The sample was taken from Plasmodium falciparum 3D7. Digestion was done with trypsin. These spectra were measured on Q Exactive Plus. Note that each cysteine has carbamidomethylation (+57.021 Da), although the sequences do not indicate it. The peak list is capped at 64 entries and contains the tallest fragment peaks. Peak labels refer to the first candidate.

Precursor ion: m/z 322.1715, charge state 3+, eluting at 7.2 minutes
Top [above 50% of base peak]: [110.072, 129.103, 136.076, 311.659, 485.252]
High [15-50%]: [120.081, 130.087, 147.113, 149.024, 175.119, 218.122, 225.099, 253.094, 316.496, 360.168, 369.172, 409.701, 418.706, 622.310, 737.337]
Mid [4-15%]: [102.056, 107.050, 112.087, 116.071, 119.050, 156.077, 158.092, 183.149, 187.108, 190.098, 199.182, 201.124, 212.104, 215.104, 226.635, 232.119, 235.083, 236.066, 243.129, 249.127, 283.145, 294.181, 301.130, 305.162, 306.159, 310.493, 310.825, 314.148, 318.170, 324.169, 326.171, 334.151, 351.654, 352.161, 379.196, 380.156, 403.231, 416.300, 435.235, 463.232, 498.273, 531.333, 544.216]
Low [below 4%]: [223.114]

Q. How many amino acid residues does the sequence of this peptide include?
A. Peptide length = 7 residues.

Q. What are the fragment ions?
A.
- y1, 175.119
- y3, 485.252
- y3²⁺, 243.129
- y4, 622.310
- y4²⁺, 311.659
- y5, 737.337
- y5²⁺, 369.172
- y6²⁺, 418.706
- y1-NH3, 158.092
- y2-NH3, 305.162
- y5-H2O²⁺, 360.168
- y6-H2O²⁺, 409.701
- b3-NH3, 326.171
- b4-NH3, 463.232
- b4-NH3²⁺, 232.119
- precursor-NH3³⁺, 316.496
- int(VD-CO), 187.108
- int(VD), 215.104
- int(DH-CO), 225.099
- int(DH), 253.094
- int(HY), 301.130
- int(VDH), 352.161
- immonium H, 110.072
- immonium R-NH3, 112.087
- immonium F, 120.081
- immonium Y, 136.076

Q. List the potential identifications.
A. KVDHYFR
Estimated probability: 99%
Also possible: none

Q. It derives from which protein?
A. Eukaryotic translation initiation factor 3 subunit A (PF3D7_1212700, Q8I5S6), residues 848 to 854.